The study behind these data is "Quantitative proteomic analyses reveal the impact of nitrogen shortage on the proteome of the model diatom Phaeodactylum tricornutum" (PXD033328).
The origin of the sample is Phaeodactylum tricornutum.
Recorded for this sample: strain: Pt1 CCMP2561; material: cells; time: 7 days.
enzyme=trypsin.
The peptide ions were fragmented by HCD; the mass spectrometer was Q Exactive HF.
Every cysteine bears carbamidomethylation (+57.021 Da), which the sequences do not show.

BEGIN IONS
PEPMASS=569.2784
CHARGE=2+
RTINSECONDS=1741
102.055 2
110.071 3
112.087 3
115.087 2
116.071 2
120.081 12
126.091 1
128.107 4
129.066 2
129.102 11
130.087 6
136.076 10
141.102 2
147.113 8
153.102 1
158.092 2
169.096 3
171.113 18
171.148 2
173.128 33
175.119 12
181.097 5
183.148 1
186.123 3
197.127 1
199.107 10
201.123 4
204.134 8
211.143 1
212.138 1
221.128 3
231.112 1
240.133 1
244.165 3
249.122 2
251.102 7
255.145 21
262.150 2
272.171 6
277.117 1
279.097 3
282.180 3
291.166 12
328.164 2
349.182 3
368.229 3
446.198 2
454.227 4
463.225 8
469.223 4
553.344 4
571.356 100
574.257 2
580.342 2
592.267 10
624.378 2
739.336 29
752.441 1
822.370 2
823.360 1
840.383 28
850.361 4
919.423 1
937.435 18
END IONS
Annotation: 175.119 -> y1 | 262.150 -> y2 | 349.182 -> y3 | 463.225 -> y4 | 592.267 -> y5 | 739.336 -> y6 | 840.383 -> y7 | 937.435 -> y8 | 469.223 -> y8++ | 201.123 -> b2 | 158.092 -> y1-NH3 | 446.198 -> y4-NH3 | 574.257 -> y5-H2O | 822.370 -> y7-H2O | 823.360 -> y7-NH3 | 919.423 -> y8-H2O | 173.128 -> a2 | 102.055 -> imm(E) | 112.087 -> imm(R-NH3) | 120.081 -> imm(F)
Match: SIPTFENSSR
Estimated confidence: 99%
Next best: none in contention
Modified residues: none
Formula: C48H76N14O18
Bonds covered: 8 of 9
Protein match: V-type proton ATPase subunit (PHATR_21030, B5Y3H8)
Location: 148-157
Taxon: Phaeodactylum tricornutum
Precursor neutral mass: 1136.542 Da